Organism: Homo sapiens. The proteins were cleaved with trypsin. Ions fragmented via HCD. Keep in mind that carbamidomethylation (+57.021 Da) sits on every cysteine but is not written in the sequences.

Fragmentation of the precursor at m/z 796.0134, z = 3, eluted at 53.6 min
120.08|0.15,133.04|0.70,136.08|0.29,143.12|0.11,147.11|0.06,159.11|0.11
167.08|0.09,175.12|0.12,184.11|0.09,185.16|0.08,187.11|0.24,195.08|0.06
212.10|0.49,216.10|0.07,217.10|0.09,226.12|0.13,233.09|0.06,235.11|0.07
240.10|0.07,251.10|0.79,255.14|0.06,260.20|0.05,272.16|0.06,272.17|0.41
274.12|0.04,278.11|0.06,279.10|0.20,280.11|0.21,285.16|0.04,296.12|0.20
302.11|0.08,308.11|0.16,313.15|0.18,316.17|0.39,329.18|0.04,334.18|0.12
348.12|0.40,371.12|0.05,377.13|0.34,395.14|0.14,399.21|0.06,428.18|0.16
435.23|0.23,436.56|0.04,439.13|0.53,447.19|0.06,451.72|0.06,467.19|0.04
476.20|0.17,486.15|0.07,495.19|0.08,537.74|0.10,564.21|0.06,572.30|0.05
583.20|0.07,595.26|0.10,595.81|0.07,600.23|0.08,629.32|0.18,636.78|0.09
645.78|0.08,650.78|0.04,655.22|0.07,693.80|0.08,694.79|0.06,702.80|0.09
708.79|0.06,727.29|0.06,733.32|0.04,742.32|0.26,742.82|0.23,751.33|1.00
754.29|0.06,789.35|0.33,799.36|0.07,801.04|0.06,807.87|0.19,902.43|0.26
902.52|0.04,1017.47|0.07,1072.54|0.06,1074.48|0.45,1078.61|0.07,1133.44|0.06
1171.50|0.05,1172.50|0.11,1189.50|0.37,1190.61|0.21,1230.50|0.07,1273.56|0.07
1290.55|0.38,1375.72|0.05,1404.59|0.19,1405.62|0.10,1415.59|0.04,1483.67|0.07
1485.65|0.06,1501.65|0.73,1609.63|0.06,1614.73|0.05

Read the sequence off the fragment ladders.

Precursor m/z 796.0134, charge 3+, neutral mass 2385.018 Da.

y series, read from the C-terminus, starting from water plus a proton (19.018):
y1 175.12: +156.10 = R
y2 272.17: +97.05 = P
y3 435.23: +163.06 = Y
y4 572.30: +137.07 = H
y5 629.32: +57.02 = G
y6 789.35: +160.03 = C(+57.02)
y7 902.43: +113.08 = L/I
y8 1017.47: +115.04 = D
y9 1074.48: +57.01 = G
y10 1189.50: +115.02 = perhaps D
y11 1290.55: +101.05 = T
y12 1404.59: +114.04 = N
y13 1501.65: +97.06 = P
y14 1614.73: +113.08 = L/I
Gap from the last y ion to MH+: 771.30 = an open gap

b series, N-terminal residue first, counted from a proton (1.007):
b2 279.10: +278.09 = possibly D + Y, or F + M, or M + M(+15.99)
b3 439.13: +160.03 = C(+57.02)

b 439.13 plus y 1614.73 differs from the neutral mass plus two protons by 333.17 = an open gap

From these steps alone: [278.09 Da]C[333.17 Da]LPNT[115.02 Da]GDLCGHYPR. I and L are not distinguished.

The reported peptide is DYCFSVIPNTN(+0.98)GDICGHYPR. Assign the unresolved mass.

Gap 278.09 -> DY (278.090)
Gap 333.17 -> FSV (333.169)
Gap 115.02 -> N(+0.98) (115.027)
Whole peptide: calculated 2385.015 Da, measured 2385.018.

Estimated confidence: 99%
Fragment annotation: 120.08: immonium F | 133.04: immonium C(cam) | 136.08: immonium Y | 159.11: SV-CO internal | 175.12: y1 | 184.11: PN-CO internal | 187.11: SV internal | 212.10: PN internal | 216.10: NT internal | 217.10: FS-H2O internal | 235.11: FS internal | 251.10: a2 | 255.14: y2-NH3 | 272.17: y2 | 274.12: IC internal | 279.10: b2 | 280.11: CF-CO internal | 308.11: CF internal | 313.15: PNT internal | 316.17: FSV-H2O internal | 334.18: FSV internal | 377.13: CFS-H2O internal | 395.14: CFS internal | 428.18: PNTN(+0.98) internal | 435.23: y3 | 439.13: b3 | 451.72: y7++ | 537.74: y9++ | 572.30: y4 | 595.26: y10++ | 600.23: PNTN(+0.98)GD internal | 629.32: y5 | 636.78: y11-H2O++ | 645.78: y11++ | 655.22: b5-H2O | 693.80: y12-H2O++ | 702.80: y12++ | 742.32: y13-H2O++ | 742.82: y13-NH3++ | 751.33: y13++ | 754.29: b6-H2O | 789.35: y6 | 807.87: y14++ | 902.43: y7 | 1017.47: y8 | 1074.48: y9 | 1171.50: y10-H2O | 1189.50: y10 | 1290.55: y11 | 1404.59: y12 | 1501.65: y13 | 1614.73: y14